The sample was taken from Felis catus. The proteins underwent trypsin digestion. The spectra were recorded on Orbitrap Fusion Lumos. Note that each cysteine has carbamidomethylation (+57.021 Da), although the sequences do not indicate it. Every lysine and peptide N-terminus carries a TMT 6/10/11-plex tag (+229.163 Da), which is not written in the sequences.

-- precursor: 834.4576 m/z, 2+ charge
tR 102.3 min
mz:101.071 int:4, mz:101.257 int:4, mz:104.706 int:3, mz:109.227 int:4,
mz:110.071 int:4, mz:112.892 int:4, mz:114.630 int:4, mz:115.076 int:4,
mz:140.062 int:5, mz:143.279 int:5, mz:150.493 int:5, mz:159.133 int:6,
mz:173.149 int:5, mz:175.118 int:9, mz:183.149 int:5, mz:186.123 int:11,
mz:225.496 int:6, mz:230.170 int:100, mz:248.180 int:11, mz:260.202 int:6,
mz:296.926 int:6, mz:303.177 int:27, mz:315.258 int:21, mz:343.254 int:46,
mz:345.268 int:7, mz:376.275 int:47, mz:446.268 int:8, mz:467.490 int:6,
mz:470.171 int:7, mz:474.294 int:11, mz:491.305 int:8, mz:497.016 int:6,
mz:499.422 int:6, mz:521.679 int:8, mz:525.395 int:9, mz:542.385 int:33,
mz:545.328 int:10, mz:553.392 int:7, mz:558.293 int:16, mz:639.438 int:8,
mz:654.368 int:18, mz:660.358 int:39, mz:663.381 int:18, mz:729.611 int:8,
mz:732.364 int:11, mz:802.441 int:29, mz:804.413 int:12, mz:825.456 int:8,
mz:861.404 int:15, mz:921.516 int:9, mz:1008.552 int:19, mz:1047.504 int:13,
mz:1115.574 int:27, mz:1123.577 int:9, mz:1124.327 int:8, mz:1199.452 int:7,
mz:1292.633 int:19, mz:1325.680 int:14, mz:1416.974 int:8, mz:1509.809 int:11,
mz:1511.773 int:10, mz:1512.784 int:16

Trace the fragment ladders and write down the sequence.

For precursor m/z 834.4576 and charge 2+: neutral mass 1666.901 Da.

y ladder, starting at 19.018 for water plus a proton, read from the C-terminus:
y1 376.275: +357.257 = K(+229.16)
y2 491.305: +115.030 = D
y3 654.368: +163.063 = Y
y(n) 921.516: +267.148 = an unread stretch
y(n) 1008.552: +87.036 = S
y(n) 1123.577: +115.025 = D
Between the last y ion and the whole peptide (MH+): 544.33 = an unread stretch

b ladder, starting at 1.007 for a proton, read from the N-terminus:
b1 343.254: +342.247 = L/I with the terminal +229.16
b2 474.294: +131.040 = M
b3 545.328: +71.034 = A
b4 660.358: +115.030 = D
b6 804.413: +144.055 = possibly G + S (order not shown)
b(n) 1292.633: +488.220 = an unread stretch
Last b ion to whole peptide (MH+, less water): 357.26 = K(+229.16)

From b 804.413, y 921.516 and the neutral mass: 57.01 = G
From b 804.413, y 654.368 and the neutral mass: 210.13 = possibly L/I + P (order not shown)

These steps get as far as LMADSG[210.13 Da]YDK, leaving the gaps open. L = Leu or Ile.

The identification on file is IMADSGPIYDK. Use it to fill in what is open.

Gap 210.13 -> PI (210.137)
Calculated mass 1666.901 Da; observed 1666.901 Da.

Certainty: 0.99
Labelled peaks: whole tag = 230.170; a1 = 315.258; b1 = 343.254; y1 = 376.275; b2 = 474.294; y2 = 491.305; b3 = 545.328; y3 = 654.368; b4 = 660.358; b6 = 804.413; precursor-H2O(2+) = 825.456; y6 = 921.516; y7 = 1008.552; y8 = 1123.577; b10 = 1292.633; y10 = 1325.680